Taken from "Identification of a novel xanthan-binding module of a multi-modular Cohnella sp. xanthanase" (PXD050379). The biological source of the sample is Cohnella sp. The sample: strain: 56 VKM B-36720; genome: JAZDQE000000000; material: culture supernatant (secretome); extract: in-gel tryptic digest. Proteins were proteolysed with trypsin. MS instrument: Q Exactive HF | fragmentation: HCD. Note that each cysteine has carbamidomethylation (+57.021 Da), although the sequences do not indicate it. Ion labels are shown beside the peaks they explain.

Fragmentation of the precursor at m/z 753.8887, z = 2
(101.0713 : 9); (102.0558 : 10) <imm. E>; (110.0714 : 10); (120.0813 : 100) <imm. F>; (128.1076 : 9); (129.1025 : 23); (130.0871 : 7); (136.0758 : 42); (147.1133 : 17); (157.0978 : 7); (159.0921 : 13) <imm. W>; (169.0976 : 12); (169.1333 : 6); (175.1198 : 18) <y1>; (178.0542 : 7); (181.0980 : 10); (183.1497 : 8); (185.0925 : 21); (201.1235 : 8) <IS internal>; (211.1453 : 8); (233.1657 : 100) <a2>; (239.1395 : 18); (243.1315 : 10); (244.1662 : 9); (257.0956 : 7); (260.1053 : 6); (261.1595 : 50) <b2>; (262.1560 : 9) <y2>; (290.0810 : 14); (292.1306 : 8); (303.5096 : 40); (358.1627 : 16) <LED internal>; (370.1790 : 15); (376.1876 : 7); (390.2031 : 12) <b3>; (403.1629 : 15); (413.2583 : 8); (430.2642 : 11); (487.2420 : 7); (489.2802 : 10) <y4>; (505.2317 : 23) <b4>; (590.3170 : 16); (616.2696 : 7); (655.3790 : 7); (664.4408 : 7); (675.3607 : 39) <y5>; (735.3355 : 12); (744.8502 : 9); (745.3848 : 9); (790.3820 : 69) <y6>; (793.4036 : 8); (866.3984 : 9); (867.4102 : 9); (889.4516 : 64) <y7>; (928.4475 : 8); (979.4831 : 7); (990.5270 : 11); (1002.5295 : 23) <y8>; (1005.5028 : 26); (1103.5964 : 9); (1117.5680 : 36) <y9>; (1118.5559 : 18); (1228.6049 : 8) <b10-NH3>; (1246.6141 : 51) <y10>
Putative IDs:
  FLEDLVDWNISR: 99%
Formula: C69H103N17O21; Precursor mass error: +7.6 ppm; Explained intensity: 55%; Bond coverage: 9 of 11; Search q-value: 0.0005; Neutral mass: 1505.763 Da; Residues the ladder does not order: F1-L2, N9-I10